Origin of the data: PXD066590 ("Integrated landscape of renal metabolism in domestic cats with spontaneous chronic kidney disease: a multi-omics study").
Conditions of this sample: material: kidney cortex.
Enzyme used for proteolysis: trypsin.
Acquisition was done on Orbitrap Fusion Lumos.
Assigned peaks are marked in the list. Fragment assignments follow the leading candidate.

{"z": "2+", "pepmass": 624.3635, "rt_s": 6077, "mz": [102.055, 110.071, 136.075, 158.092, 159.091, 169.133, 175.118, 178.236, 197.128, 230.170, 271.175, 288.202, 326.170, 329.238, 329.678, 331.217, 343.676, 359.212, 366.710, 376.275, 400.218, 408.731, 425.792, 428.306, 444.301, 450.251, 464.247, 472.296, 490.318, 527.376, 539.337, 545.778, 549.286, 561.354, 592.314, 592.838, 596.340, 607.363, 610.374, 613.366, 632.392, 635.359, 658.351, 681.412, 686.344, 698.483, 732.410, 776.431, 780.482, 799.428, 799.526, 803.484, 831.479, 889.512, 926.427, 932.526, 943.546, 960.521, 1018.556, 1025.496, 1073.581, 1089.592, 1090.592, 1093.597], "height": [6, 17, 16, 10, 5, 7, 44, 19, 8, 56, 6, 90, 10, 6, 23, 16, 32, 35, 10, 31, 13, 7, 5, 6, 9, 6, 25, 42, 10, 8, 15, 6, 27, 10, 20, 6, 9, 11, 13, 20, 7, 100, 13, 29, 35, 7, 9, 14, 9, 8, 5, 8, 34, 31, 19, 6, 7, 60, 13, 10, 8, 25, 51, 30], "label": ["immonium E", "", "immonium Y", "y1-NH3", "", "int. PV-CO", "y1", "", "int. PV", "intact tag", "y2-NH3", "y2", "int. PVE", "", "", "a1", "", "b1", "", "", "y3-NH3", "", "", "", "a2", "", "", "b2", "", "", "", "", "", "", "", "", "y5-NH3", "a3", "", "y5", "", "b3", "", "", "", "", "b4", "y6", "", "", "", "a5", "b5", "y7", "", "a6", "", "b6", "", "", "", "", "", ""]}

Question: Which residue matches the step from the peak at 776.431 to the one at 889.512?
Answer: That is a gap of 113.081, so it matches leucine or isoleucine (L/I) (residue mass 113.084).

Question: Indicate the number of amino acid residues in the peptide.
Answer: 8 residues long.

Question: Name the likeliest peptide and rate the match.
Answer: [TMT6plex]-ELYPVELR
Probability: 0.99

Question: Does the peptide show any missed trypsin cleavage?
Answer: Zero missed sites.

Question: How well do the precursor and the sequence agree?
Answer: Theoretical m/z = 624.3635, thus error = 0.0 ppm.

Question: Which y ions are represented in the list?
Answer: y1, y2, y5, y6 and y7.

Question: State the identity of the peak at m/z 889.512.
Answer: You are looking at y7 at m/z 889.512, which corresponds to the last 7 residues (LYPVELR), charge 1+.